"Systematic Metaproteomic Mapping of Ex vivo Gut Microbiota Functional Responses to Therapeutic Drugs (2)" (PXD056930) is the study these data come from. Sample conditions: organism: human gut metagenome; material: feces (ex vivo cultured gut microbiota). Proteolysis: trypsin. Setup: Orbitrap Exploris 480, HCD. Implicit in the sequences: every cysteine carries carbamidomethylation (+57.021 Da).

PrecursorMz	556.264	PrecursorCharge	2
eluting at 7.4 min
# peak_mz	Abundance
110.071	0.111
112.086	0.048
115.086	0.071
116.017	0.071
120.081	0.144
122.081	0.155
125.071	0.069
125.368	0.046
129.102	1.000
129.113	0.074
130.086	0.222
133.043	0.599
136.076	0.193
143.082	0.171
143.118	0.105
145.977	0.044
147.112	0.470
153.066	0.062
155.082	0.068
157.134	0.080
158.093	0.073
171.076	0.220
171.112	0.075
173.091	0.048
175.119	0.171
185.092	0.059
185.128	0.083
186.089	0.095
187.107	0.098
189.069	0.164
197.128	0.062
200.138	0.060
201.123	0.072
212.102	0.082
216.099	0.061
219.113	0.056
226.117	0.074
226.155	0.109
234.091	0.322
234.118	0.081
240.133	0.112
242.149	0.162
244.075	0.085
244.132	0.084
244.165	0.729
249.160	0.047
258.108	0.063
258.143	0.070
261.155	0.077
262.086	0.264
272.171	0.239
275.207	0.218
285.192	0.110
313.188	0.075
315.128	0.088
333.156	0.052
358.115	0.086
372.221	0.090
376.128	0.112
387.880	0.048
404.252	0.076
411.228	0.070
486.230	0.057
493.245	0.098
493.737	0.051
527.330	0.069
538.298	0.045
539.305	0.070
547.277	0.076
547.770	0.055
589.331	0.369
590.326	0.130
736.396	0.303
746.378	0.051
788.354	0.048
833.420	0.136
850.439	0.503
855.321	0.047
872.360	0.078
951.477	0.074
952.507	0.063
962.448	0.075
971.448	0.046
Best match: CTNFGQEKK
Assignment confidence: very high, 99%
Modifications: only the fixed ones
Elemental formula: C46H74N14O16S
Monoisotopic mass: 1110.5128 Da
Share of listed intensity explained: 46%
Neutral mass: 1110.513 Da
Marked peaks: 147.11 (y1); 275.21 (y2); 404.25 (y3); 589.33 (y5); 736.40 (y6); 850.44 (y7); 951.48 (y8); 262.09 (b2); 376.13 (b3); 129.10 (y1-H2O); 130.09 (y1-NH3); 258.14 (y4-NH3 2+); 833.42 (y7-NH3); 244.08 (b2-H2O); 358.12 (b3-H2O); 133.04 (a1); 234.09 (a2); 315.13 (internal-GQE); 333.16 (internal-FGQ); 120.08 (immonium F)